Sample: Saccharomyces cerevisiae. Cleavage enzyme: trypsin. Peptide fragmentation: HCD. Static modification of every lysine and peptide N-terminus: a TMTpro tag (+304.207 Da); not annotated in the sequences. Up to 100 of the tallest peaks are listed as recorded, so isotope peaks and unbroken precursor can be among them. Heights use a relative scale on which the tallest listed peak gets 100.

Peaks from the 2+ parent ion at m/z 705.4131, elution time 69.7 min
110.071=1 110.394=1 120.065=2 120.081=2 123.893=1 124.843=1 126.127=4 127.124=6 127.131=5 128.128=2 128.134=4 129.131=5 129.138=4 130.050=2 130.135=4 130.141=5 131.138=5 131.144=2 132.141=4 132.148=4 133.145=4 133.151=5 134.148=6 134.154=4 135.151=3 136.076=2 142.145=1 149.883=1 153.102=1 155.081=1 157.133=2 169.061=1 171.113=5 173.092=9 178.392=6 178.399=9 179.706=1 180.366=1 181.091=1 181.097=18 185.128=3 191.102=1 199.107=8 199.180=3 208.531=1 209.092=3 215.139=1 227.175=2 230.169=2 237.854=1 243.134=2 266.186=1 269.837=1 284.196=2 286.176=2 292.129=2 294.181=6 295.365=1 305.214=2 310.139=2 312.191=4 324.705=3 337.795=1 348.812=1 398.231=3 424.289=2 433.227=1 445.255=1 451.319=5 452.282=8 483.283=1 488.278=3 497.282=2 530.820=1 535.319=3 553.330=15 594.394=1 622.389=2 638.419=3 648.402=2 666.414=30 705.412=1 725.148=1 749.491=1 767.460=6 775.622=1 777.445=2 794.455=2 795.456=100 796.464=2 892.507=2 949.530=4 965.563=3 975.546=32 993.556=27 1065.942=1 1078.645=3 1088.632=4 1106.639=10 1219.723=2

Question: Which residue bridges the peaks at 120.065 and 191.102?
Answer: The gap is 71.037, which matches alanine (A), residue mass 71.037.

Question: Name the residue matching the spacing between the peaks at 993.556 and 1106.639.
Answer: They sit 113.083 apart, and that matches leucine or isoleucine (L/I) (residue mass 113.084).

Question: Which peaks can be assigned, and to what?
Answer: 120.07: y1; 191.10: y2; 452.28: b1; 553.33: b2; 666.41: b3; 795.46: b4; 892.51: b5; 993.56: b6; 1106.64: b7; 1219.72: b8; 173.09: y2-H2O; 286.18: y3-H2O; 535.32: b2-H2O; 648.40: b3-H2O; 777.45: b4-H2O; 975.55: b6-H2O; 1088.63: b7-H2O; 424.29: a1; 638.42: a3; 767.46: a4; 965.56: a6; 1078.65: a7; 705.41: precursor++; 157.13: internal-IA-CO; 171.11: internal-PT-CO; 181.10: internal-PT-H2O; 185.13: internal-IA; 199.11: internal-PT; 199.18: internal-LI-CO; 215.14: internal-TL; 227.18: internal-LI; 243.13: internal-LE; 294.18: internal-PTL-H2O; 312.19: internal-PTL; 120.08: F immonium; 305.21: cleaved tag; 126.13: reporter ion; 127.12: reporter ion; 127.13: reporter ion; 128.13: reporter ion; 128.13: reporter ion; 129.13: reporter ion; 129.14: reporter ion; 130.14: reporter ion; 130.14: reporter ion; 131.14: reporter ion; 131.14: reporter ion; 132.14: reporter ion; 132.15: reporter ion; 133.15: reporter ion; 133.15: reporter ion; 134.15: reporter ion; 134.15: reporter ion; 135.15: reporter ion; 796.46: b4 13C

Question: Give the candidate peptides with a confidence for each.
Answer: FTLEPTLIAT
Match confidence: 99%